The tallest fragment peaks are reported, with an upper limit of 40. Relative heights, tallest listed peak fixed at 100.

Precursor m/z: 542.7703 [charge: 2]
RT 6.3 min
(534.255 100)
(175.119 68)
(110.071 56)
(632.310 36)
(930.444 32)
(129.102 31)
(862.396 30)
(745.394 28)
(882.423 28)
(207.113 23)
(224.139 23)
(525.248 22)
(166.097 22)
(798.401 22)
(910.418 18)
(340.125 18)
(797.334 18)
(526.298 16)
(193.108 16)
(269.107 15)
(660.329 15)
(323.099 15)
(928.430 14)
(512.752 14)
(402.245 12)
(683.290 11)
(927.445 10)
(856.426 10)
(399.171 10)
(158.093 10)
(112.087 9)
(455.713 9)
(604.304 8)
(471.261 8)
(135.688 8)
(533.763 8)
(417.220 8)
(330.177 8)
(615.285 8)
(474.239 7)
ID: HMREENLR (99%)
Explained intensity: 52% | Bonds covered: 6 of 7 | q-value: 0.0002 | Protein: Coiled-coil domain-containing protein 6 (CCDC6, Q16204) | Measured neutral mass: 1083.526 Da | Order not shown by the fragments: none
Peaks accounted for:
(534.255 100) [precursor-NH3^2]
(175.119 68) [y1]
(110.071 56) [Imm-H]
(632.310 36) [?]
(930.444 32) [y7-NH3]
(129.102 31) [?]
(862.396 30) [?]
(745.394 28) [?]
(882.423 28) [a7]
(207.113 23) [?]
(224.139 23) [?]
(525.248 22) [?]
(166.097 22) [?]
(798.401 22) [?]
(910.418 18) [b7]
(340.125 18) [?]
(797.334 18) [b6]
(526.298 16) [?]
(193.108 16) [?]
(269.107 15) [b2]
(660.329 15) [y5]
(323.099 15) [?]
(928.430 14) [?]
(512.752 14) [?]
(402.245 12) [y3]
(683.290 11) [b5]
(927.445 10) [?]
(856.426 10) [?]
(399.171 10) [b6^2]
(158.093 10) [y1-NH3]
(112.087 9) [Imm-R-NH3]
(455.713 9) [b7^2]
(604.304 8) [?]
(471.261 8) [?]
(135.688 8) [?]
(533.763 8) [precursor-H2O^2]
(417.220 8) [?]
(330.177 8) [?]
(615.285 8) [?]
(474.239 7) [y7^2]

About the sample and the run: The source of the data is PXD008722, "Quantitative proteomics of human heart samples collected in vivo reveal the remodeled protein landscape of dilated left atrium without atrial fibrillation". The sample under study is from Homo sapiens. Recorded for this sample: material: right atrium biopsy; clinical group: mitral valve regurgitation; fraction: 9. Protein digestion was performed with trypsin. Mass spectrometer: Q Exactive. Fragmentation method: HCD.